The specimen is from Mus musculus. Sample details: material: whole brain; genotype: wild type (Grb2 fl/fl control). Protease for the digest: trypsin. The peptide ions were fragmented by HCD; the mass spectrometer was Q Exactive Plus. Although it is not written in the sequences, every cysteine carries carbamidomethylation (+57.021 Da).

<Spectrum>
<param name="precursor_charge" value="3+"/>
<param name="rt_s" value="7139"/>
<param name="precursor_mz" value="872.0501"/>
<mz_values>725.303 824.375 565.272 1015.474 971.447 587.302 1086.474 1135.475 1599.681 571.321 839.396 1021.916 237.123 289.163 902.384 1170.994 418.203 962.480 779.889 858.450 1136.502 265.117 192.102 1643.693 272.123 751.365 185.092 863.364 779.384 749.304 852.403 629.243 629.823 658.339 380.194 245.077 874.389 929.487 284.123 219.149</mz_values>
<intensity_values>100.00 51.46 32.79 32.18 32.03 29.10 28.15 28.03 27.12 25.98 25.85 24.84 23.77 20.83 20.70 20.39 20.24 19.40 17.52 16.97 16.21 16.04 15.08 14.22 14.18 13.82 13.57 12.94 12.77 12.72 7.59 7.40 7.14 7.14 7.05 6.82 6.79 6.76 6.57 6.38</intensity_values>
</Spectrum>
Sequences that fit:
* YTEEELHIPADETDFVCFEGGR | 90%
Explained intensity: 56% | Source protein: Transport and Golgi organization protein 1 homolog (Mia3, Q8BI84) | Residues: 108-129
Peaks accounted for: 237.123 a2, 245.077 internal DE, 265.117 b2, 284.123 internal PAD, 289.163 y3, 380.194 internal ELH, 418.203 y4, 565.272 y5, 629.243 internal PADETD, 725.303 y6, 824.375 y7, 874.389 a7, 902.384 b7, 971.447 y8, 1015.474 b8, 1086.474 y9, 1599.681 y14, 1643.693 b14